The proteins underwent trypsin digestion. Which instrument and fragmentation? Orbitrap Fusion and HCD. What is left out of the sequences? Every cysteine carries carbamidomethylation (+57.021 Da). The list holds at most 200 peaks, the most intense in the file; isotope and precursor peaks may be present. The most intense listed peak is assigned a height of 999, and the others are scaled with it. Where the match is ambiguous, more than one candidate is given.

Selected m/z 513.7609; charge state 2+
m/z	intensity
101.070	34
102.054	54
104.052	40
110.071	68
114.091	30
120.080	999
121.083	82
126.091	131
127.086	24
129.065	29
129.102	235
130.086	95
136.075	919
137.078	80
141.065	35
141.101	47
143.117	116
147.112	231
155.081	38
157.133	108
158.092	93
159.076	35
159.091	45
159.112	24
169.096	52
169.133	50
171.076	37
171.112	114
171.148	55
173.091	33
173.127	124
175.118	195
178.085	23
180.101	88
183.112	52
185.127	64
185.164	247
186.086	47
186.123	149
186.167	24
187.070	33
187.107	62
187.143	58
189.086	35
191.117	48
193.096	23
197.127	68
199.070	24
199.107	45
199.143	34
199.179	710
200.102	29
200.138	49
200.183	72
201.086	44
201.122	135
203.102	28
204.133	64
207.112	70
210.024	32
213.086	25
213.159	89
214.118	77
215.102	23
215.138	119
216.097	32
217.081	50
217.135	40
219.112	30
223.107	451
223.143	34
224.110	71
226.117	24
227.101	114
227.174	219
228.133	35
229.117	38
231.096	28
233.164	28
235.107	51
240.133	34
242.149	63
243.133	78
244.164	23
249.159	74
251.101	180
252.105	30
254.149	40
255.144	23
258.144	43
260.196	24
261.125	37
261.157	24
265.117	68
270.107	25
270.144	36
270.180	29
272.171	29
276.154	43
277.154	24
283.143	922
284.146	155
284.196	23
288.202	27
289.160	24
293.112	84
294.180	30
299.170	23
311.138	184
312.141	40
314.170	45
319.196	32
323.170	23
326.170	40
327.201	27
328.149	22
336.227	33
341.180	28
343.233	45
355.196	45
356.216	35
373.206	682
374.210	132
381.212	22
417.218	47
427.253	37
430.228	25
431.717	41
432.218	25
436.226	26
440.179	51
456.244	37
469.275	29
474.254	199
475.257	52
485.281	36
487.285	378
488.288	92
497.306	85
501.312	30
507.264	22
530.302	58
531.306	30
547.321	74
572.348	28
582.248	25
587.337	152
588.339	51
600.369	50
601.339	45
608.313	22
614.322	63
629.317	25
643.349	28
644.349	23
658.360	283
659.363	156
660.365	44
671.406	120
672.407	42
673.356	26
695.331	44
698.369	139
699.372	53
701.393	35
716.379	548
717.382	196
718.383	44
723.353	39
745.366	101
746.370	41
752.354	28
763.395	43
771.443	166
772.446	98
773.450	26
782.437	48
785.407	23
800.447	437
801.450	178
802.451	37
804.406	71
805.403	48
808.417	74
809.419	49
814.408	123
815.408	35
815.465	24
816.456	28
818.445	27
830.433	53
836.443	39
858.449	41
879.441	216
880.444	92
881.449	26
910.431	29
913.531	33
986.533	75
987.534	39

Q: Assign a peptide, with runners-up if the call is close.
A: FYEITPEK
Confidence: near certain
Also possible: nothing close

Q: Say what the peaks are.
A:
102.054 imm. E
120.080 imm. F
121.083 imm. F 13C
129.102 y1-H2O
130.086 y1-NH3
136.075 imm. Y
137.078 imm. Y 13C
147.112 y1
171.112 internal TP-CO
187.143 internal IT-CO
197.127 internal IT-H2O
199.107 internal TP
215.138 internal IT
227.101 internal PE
229.117 y4-NH3++
243.133 internal EI
258.144 y2-H2O
265.117 internal YE-CO
276.154 y2
283.143 a2
284.146 a2 13C
293.112 internal YE
311.138 b2
312.141 b2 13C
328.149 internal TPE
355.196 y3-H2O
373.206 y3
374.210 y3 13C
440.179 b3
456.244 y4-H2O
474.254 y4
475.257 y4 13C
587.337 y5
588.339 y5 13C
698.369 y6-H2O
699.372 y6-H2O 13C
716.379 y6
717.382 y6 13C
718.383 y6 13C2
879.441 y7
880.444 y7 13C
881.449 y7 13C2

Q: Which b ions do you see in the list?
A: b2 and b3.

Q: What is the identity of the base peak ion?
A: m/z 120.080: imm. F, the immonium ion of phenylalanine.